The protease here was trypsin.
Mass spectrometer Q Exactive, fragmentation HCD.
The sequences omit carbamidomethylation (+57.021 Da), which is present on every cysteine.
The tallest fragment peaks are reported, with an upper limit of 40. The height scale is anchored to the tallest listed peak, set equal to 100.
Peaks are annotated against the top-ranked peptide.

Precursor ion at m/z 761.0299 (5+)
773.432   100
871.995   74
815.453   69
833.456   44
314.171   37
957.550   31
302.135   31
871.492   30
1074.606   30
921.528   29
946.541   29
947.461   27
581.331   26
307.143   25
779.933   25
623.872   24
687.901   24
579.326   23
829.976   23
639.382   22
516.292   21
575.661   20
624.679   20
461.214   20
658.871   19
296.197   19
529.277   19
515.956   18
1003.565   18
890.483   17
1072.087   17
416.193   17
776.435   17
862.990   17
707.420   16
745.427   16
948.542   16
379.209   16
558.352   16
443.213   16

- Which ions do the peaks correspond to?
  m/z 639.382: y5
m/z 776.435: y6
m/z 890.483: y7
m/z 1003.565: y8
m/z 1074.606: y9
m/z 658.871: y11(2+)
m/z 779.933: y13(2+)
m/z 815.453: y14(2+)
m/z 871.995: y15(2+)
m/z 921.528: y16(2+)
m/z 1072.087: y19(2+)
m/z 833.456: y23(3+)
m/z 379.209: b4
m/z 579.326: b6
m/z 707.420: b7
m/z 558.352: b11(2+)
m/z 623.872: b12(2+)
m/z 687.901: b14(2+)
m/z 773.432: b16(2+)
m/z 515.956: b16(3+)
m/z 829.976: b17(2+)
m/z 862.990: y15-H2O(2+)
m/z 948.542: y17-NH3(2+)
m/z 871.492: b18-H2O(2+)
m/z 296.197: int(PVV)
m/z 302.135: int(TEA)
m/z 314.171: int(LAE)
m/z 443.213: int(AEIE)
m/z 516.292: b16(3+) M+1

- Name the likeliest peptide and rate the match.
  GLAHSLKPVVLMGANGLTEAVLAEIEIALNHHELIK
Reliability: near certain, 99%
Not ruled out: -

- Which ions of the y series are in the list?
  y5, y6, y7, y8, y9, y11, y13, y14, y15, y16, y19 and y23.

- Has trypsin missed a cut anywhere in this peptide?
  It has none.

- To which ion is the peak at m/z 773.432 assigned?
  At m/z 773.432: b16(2+), corresponding to the first 16 residues (GLAHSLKPVVLMGANG), charge 2+.

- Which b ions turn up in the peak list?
  b4, b6, b7, b11, b12, b14, b16 and b17.